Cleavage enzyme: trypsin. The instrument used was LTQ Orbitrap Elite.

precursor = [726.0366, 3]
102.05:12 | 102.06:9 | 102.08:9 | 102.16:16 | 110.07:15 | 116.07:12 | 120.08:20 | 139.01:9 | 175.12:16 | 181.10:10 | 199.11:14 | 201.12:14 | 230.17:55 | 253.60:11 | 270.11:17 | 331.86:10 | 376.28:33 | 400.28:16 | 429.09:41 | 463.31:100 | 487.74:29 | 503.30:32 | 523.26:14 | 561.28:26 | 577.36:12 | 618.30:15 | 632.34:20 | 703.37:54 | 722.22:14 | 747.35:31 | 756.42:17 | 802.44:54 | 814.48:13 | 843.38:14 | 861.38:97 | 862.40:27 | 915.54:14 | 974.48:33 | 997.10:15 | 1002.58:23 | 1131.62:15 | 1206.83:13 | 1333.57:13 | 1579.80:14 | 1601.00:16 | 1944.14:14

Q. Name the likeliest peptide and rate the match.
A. (+229.16)-DTN(+0.98)GENIAESLVAEGLASR
How sure: 0.95

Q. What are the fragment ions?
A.
- y1+, 175.12
- y5+, 503.30
- y6+, 632.34
- y7+, 703.37
- y8+, 802.44
- y9+, 915.54
- y10+, 1002.58
- y11+, 1131.62
- b3+, 561.28
- b4+, 618.30
- b5+, 747.35
- b6+, 861.38
- b7+, 974.48
- b6-H2O+, 843.38
- Imm-E, 102.05
- intact tag, 230.17

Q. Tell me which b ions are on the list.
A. b3, b4, b5, b6 and b7.

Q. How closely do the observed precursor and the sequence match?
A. Using the theoretical m/z of 726.0359, one obtains an error of +1.0 ppm.